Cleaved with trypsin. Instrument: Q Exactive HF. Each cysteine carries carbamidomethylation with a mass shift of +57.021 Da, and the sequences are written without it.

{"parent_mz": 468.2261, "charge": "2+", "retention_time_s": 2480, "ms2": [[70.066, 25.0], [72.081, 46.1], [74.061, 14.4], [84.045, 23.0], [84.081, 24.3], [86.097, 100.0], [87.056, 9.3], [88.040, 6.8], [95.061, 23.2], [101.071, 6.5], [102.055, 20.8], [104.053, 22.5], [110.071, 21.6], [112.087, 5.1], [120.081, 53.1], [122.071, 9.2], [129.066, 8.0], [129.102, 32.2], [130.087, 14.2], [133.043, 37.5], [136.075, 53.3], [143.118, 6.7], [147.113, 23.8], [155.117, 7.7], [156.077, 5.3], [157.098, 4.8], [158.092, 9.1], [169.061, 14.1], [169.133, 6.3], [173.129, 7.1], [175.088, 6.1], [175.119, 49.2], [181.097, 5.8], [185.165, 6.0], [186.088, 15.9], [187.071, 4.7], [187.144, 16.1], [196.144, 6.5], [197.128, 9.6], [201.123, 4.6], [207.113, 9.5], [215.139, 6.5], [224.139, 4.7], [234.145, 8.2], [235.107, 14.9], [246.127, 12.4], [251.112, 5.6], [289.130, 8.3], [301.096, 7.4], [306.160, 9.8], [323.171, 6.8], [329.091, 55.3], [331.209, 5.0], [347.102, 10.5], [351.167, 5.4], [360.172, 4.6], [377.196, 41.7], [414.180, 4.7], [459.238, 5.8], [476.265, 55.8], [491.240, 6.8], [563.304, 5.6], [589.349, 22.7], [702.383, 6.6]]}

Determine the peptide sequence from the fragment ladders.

The precursor m/z of 468.2261 at charge 2+ translates to a neutral mass of 934.438 Da.

With water plus a proton (19.018) as the starting point, the y ladder from the C-terminus reads:
y1 175.119: +156.101 = R
y2 306.160: +131.041 = M
y3 377.196: +71.036 = A
y4 476.265: +99.069 = V
y5 589.349: +113.084 = L/I
Remainder from the last y ion to MH+: 346.10 = a gap that fits C(+57.02) + W (order open)

Series: b; read from: N-terminus; start: a proton (1.007):
b? 187.071: +186.064 = a gap that fits W, or A + D, or E + G (order open)
b? 347.102: +160.031 = C(+57.02)

Reading, N- to C-terminus: [186.064 Da]CLVAMR (unresolved stretches are given as masses). Mass does not tell L from I, so L stands for either.

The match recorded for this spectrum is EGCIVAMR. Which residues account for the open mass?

EG weighs 186.064, for the gap of 186.064.
Total: 934.436 Da calculated, 934.438 Da from the precursor.

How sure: 99%
Fragment ions:
  72.081 Imm-V
  84.045 Imm-E-H2O
  86.097 Imm-L/I
  102.055 a1
  104.053 Imm-M
  112.087 Imm-R-NH3
  133.043 Imm-C(cam)
  158.092 y1-NH3
  169.061 b2-H2O
  175.119 y1
  187.071 b2
  289.130 y2-NH3
  306.160 y2
  329.091 b3-H2O
  347.102 b3
  360.172 y3-NH3
  377.196 y3
  459.238 y4-NH3
  476.265 y4
  589.349 y5